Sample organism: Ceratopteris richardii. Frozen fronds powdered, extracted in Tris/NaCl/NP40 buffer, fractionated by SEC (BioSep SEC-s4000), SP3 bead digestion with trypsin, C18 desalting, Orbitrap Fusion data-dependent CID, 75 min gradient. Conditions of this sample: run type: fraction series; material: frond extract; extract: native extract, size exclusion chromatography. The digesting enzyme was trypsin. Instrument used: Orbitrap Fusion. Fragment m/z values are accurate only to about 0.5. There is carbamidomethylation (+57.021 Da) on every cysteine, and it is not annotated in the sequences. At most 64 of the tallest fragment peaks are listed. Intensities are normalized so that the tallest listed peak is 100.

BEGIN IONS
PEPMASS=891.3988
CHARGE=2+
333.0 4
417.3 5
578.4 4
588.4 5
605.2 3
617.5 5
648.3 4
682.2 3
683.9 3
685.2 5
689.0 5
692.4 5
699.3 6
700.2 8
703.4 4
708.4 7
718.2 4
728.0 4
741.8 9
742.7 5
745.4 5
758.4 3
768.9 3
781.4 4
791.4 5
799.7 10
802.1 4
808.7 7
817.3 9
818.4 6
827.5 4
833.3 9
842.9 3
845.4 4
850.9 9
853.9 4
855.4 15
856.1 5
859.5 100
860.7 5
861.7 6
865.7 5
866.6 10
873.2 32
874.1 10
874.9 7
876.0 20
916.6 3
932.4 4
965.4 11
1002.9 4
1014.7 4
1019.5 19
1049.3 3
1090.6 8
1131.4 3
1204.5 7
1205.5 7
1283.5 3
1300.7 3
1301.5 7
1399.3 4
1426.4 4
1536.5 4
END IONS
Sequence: MNAM[Oxidation]NNASDNASELKR
Assignment confidence: 55%
Alternatives: M[Oxidation]NAMNNASDNASELKR (35%)
Same sequence; the site is what is uncertain.
Organism: Ceratopteris richardii
Peak labels for the first candidate: y9 (1019.5), b9 (965.4), b8-NH3 (833.3), y7 (817.3), y10 (1090.6), y11 (1204.5), y7 isotope (818.4), b7-H2O (745.4), b6 (692.4), y6 (703.4), y8 (932.4), b5 (578.4), y14++ (768.9), y12-H2O (1300.7)